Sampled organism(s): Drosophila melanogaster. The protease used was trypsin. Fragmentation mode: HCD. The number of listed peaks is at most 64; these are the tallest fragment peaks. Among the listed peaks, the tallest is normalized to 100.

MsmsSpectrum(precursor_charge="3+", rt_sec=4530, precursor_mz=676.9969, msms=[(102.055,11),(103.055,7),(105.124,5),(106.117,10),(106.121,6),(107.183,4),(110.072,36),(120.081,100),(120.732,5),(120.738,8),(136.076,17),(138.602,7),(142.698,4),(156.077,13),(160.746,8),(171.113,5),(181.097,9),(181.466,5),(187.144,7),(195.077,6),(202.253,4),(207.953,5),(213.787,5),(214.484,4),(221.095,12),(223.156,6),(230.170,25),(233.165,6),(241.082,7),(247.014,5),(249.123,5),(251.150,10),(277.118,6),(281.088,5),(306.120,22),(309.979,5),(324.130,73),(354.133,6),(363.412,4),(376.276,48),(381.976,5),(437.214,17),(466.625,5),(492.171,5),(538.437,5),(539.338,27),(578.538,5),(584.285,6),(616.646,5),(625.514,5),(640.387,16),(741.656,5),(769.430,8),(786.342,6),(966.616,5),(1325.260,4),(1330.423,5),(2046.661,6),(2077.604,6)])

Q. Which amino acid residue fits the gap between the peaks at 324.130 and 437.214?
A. Observed 113.084, residue mass 113.084, matched to leucine or isoleucine (L/I).

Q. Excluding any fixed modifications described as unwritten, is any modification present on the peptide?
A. Yes: a TMT 6/10/11-plex tag on K15.

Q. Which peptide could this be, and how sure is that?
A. ADHLFSDPTFEETYK(tmt)
Conf.: confident

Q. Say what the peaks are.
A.
| m/z | ion |
|---|---|
| 102.055 | imm E |
| 110.072 | imm H |
| 120.081 | imm F |
| 136.076 | imm Y |
| 223.156 | int HL-28 |
| 230.170 | intact tag |
| 249.123 | int TF |
| 251.150 | int HL |
| 277.118 | int FE |
| 306.120 | b3-18 |
| 324.130 | b3 |
| 376.276 | y1 |
| 437.214 | b4 |
| 539.338 | y2 |
| 584.285 | b5 |
| 640.387 | y3 |
| 769.430 | y4 |
| 786.342 | b7 |

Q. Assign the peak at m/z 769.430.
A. Identity of m/z 769.430: y4 - the last 4 residues (ETYK), charge 1+.

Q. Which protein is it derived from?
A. PAX-interacting protein 1 (mu2, Q95RC8), residues 1163 to 1177.

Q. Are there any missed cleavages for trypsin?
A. None.

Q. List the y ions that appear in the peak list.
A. y1, y2, y3 and y4.